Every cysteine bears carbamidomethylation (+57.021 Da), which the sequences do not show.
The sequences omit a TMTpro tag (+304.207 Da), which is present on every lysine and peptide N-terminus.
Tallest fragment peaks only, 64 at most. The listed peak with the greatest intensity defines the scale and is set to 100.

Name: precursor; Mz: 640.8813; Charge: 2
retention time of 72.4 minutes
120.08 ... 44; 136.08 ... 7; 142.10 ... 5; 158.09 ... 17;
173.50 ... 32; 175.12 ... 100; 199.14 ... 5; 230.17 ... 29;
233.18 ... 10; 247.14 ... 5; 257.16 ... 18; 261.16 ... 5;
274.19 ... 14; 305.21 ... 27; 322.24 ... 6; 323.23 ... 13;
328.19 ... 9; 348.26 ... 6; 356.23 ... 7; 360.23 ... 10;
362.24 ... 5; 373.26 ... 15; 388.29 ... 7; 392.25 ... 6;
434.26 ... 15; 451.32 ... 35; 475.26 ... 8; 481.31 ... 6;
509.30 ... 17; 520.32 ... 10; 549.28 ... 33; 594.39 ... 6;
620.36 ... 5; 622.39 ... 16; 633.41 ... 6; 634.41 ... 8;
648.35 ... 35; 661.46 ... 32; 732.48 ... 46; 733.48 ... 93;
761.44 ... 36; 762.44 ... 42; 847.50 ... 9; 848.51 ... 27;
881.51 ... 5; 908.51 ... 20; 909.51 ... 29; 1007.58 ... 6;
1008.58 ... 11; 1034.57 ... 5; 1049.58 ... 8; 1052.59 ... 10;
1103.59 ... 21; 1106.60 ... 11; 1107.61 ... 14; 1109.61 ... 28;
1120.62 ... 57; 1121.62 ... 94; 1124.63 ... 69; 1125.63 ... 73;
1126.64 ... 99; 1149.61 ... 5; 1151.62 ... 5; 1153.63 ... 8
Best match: EDVLFVVR
Posterior probability: 99%
Calculated monoisotopic mass: 1279.7461 Da | Error: +1.5 ppm | Cleavages seen: 7 of 7 | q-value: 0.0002 | Source protein: Sortilin-related VPS10 domain containing receptor 2 (Sorcs2, D3ZW09) | Precursor neutral mass: 1279.748 Da
Annotated peaks:
120.08 Imm-F
158.09 y1-NH3
175.12 y1
257.16 y2-NH3
274.19 y2
305.21 whole tag
328.19 int. DVL
356.23 y3-NH3
360.23 int. VLF
373.26 y3
434.26 b1
475.26 int. DVLF
520.32 y4
549.28 b2
620.36 a3
633.41 y5
648.35 b3
732.48 y6
761.44 b4
847.50 y7
908.51 b5
1007.58 b6

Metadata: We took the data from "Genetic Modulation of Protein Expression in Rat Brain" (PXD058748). Organism(s): Rattus norvegicus. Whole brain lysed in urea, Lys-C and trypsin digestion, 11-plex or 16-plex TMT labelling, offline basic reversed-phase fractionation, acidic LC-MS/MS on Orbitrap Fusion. Protein digestion was performed with trypsin. Note that the data were acquired on Orbitrap Fusion with HCD fragmentation.